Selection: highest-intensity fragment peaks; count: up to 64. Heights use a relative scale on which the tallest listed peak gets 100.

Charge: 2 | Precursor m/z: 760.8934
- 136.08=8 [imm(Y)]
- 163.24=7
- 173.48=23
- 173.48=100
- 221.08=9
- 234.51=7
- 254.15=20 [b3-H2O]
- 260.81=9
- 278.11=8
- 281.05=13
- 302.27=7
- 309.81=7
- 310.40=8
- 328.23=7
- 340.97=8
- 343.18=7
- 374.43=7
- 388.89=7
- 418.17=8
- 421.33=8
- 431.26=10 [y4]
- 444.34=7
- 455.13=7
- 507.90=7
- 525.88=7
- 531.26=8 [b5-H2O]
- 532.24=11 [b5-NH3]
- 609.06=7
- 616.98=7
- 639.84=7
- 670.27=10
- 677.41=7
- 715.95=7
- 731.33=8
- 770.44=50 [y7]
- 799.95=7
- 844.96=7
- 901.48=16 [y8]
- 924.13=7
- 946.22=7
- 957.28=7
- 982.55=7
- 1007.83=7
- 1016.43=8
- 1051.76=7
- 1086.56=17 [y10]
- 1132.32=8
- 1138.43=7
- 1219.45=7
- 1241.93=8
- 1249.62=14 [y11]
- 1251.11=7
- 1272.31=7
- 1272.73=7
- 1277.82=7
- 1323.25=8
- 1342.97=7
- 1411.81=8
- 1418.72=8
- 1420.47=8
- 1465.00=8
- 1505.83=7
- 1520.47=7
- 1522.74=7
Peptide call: ASIYNAMPIEGVQK
Assignment confidence: 90%
Could also be: none close
Modified residues: none; Formula: C67H109N17O21S; Calculated mass: 1519.7705 Da; Precursor mass error: +1.2 ppm; Share of listed intensity explained: 23%; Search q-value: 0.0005; Source protein: Phosphoserine aminotransferase (CHLRE_07g331550v5, A8IH03); Position in protein: 378-391; Organism: Chlamydomonas reinhardtii; Observed mass: 1519.772 Da; Residues whose order the peaks leave open: A1-I3, N5-A6, P8-E10, G11-K14

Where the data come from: Biological source: Chlamydomonas reinhardtii. Sample conditions: material: soluble secretome of mating gametes; extract: SDS-PAGE gel slice, tryptic digest. The protease used was trypsin. The measurements used Orbitrap Fusion as the mass spectrometer and HCD for fragmentation.